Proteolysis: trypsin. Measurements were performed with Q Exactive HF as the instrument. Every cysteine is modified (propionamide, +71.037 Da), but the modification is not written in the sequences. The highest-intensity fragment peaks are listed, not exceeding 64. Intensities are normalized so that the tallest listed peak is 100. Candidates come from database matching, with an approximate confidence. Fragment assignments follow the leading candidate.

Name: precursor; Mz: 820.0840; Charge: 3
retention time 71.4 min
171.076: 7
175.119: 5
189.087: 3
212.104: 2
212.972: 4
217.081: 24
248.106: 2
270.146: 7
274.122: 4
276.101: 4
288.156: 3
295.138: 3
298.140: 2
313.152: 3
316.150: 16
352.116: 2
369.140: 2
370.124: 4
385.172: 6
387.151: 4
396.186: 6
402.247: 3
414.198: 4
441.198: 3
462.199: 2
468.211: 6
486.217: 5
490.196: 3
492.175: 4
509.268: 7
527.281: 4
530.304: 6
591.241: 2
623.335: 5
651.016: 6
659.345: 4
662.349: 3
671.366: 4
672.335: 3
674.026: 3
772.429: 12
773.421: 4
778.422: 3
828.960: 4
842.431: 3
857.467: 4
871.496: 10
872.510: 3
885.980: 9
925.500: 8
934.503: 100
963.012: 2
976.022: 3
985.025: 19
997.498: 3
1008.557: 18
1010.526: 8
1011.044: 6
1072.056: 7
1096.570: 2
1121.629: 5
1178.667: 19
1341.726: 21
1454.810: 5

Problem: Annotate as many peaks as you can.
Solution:
175.119	y1
402.247	y4
530.304	y5
659.345	y6
772.429	y7
871.496	y8
1008.557	y9
1121.629	y10
1178.667	y11
1341.726	y12
671.366	y12++
1454.810	y13
828.960	y15++
857.467	y16++
885.980	y17++
934.503	y18++
985.025	y19++
1072.056	y20++
217.081	b2
316.150	b3
490.196	b4
591.241	b5
925.500	y18-H2O++
976.022	y19-H2O++
298.140	b3-H2O
189.087	a2
288.156	a3
462.199	a4
212.104	internal PGG
248.106	internal CT-CO
274.122	internal VC
276.101	internal CT
313.152	internal TPGG
414.198	internal PGGTT
527.281	internal PGGTTI

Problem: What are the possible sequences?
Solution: TDVCTPGGTTIYGLHVLEQGGLR
Confidence: 99%

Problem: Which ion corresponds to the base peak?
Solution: m/z 934.503 corresponds to y18++, i.e. the last 18 residues (PGGTTIYGLHVLEQGGLR), charge 2+.

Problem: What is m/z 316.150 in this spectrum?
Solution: m/z 316.150 is assigned as b3, that is, the first 3 residues (TDV), charge 1+.

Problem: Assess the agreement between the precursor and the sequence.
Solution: Calculation gives m/z 820.0847, hence an error of -0.8 ppm.